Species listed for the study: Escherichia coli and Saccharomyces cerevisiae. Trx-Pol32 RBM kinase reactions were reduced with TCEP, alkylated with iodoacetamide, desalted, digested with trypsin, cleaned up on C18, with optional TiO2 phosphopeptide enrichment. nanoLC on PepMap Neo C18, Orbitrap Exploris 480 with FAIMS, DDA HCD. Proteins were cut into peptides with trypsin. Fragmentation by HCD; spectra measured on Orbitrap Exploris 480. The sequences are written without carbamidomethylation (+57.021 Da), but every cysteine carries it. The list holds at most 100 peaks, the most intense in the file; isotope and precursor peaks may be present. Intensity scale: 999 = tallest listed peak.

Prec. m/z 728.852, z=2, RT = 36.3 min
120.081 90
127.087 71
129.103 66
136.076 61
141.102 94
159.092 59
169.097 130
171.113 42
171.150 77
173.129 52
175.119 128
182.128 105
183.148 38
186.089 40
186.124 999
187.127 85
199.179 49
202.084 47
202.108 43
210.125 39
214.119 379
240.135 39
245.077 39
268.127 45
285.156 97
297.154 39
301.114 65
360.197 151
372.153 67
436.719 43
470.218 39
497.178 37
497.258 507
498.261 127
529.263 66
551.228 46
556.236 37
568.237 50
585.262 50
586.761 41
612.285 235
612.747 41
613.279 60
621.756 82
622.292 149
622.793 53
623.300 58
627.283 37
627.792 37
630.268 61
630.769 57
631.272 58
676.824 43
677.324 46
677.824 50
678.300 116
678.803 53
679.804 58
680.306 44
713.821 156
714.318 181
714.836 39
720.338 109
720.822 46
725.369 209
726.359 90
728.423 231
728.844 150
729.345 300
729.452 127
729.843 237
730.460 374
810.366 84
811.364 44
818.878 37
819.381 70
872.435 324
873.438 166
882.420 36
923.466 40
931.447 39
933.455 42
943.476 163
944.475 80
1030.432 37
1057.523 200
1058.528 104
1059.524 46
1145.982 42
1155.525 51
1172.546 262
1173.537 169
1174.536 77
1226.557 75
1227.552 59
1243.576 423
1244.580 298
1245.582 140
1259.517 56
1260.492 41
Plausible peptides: {"NVADNAFLDHGQR": "99%"}
Theoretical neutral mass: 1455.6855 Da
Share of listed intensity explained: 58%
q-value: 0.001
Species: Escherichia coli
Measured neutral mass: 1455.689 Da
Termini: one end was not made by the enzyme
Residues the ladder does not order: N1-V2, G11-Q12
Assigned peaks: 120.08 is immonium F, 171.11 is VA internal, 175.12 is y_1+, 186.09 is NA internal, 186.12 is a_2+, 187.13 is a_2+ isotope, 214.12 is b_2+, 268.13 is b_3-NH3+, 285.16 is b_3+, 301.11 is ADN internal, 360.20 is y_3+, 372.15 is ADNA internal, 436.72 is y_7++, 497.26 is y_4+, 498.26 is y_4+ isotope, 529.26 is y_9++, 568.24 is b_6-NH3+, 585.26 is b_6+, 612.29 is y_5+, 622.29 is y_11++, 622.79 is y_11++ isotope, 623.30 is y_11++ 2nd isotope, 714.32 is b_7-H2O+, 720.34 is parent-NH3++, 725.37 is y_6+, 872.44 is y_7+, 873.44 is y_7+ isotope, 943.48 is y_8+, 944.48 is y_8+ isotope, 1057.52 is y_9+, 1058.53 is y_9+ isotope, 1059.52 is y_9+ 2nd isotope, 1155.53 is y_10-NH3+, 1172.55 is y_10+, 1226.56 is y_11-NH3+, 1227.55 is y_11-NH3+ isotope, 1243.58 is y_11+, 1244.58 is y_11+ isotope, 1245.58 is y_11+ 2nd isotope